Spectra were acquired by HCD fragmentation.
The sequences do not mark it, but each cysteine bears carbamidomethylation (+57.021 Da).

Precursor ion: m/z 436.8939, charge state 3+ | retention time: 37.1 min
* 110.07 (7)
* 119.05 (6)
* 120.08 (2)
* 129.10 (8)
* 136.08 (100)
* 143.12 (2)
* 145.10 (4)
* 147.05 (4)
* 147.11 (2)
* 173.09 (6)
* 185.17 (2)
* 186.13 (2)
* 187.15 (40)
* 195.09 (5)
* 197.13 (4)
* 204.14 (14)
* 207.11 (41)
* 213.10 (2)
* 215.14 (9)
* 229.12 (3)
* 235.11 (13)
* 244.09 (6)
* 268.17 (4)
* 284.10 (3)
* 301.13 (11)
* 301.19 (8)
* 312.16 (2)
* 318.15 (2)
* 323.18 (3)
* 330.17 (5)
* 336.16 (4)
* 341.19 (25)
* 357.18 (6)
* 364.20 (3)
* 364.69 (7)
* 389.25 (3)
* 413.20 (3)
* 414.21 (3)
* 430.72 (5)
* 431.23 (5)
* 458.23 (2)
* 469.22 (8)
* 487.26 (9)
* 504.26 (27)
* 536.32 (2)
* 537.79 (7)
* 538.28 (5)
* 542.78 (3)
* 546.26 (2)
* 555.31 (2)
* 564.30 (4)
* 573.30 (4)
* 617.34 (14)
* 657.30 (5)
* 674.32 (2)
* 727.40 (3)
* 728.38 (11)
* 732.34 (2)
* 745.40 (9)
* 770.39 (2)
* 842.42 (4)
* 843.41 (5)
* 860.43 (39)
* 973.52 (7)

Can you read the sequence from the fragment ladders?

Given a precursor m/z of 436.8939 and a charge of 3+, the neutral mass equals 1307.660 Da.

y series, read from the C-terminus, starting from water plus a proton (19.018):
y1 147.11: +128.09 = K
y2 204.14: +57.03 = G
y3 341.19: +137.05 = H
y4 504.26: +163.07 = Y
y5 617.34: +113.08 = L/I
y6 745.40: +128.06 = Q
y7 860.43: +115.03 = D
y8 973.52: +113.09 = L/I
Gap from the last y ion to MH+: 335.15 = unidentified residues

The b series is read from the N-terminus and starts from a proton (1.007):
b2 235.11: +234.10 = maybe A + Y, or F + S, or H + P; order not shown
b3 336.16: +101.05 = T

Result: [gap 234.10]TLDQLYHGK, incomplete where a mass is shown. L = Leu or Ile.

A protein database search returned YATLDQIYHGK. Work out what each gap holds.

Gap 234.10 -> YA (234.100)
Calculated mass 1307.651 Da; observed 1307.660 Da.

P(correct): 0.99
Assigned peaks:
* 110.07 = imm H
* 129.10 = y1-18
* 136.08 = imm Y
* 145.10 = int(AT-28)
* 147.11 = y1
* 173.09 = int(AT)
* 186.13 = y2-18
* 187.15 = int(TL-28)
* 195.09 = int(HG)
* 197.13 = int(TL-18)
* 204.14 = y2
* 207.11 = a2
* 215.14 = int(TL)
* 229.12 = int(LD)
* 235.11 = b2
* 244.09 = int(DQ)
* 301.13 = int(YH)
* 312.16 = int(TLD-18)
* 318.15 = b3-18
* 323.18 = y3-18
* 330.17 = int(TLD)
* 336.16 = b3
* 341.19 = y3
* 357.18 = int(LDQ)
* 364.69 = y6-17(2+)
* 430.72 = y7(2+)
* 458.23 = int(TLDQ)
* 487.26 = y8(2+)
* 504.26 = y4
* 537.79 = y9(2+)
* 546.26 = b5-18
* 564.30 = y10-18(2+)
* 573.30 = y10(2+)
* 617.34 = y5
* 674.32 = b6-18
* 728.38 = y6-17
* 745.40 = y6
* 842.42 = y7-18
* 843.41 = y7-17
* 860.43 = y7
* 973.52 = y8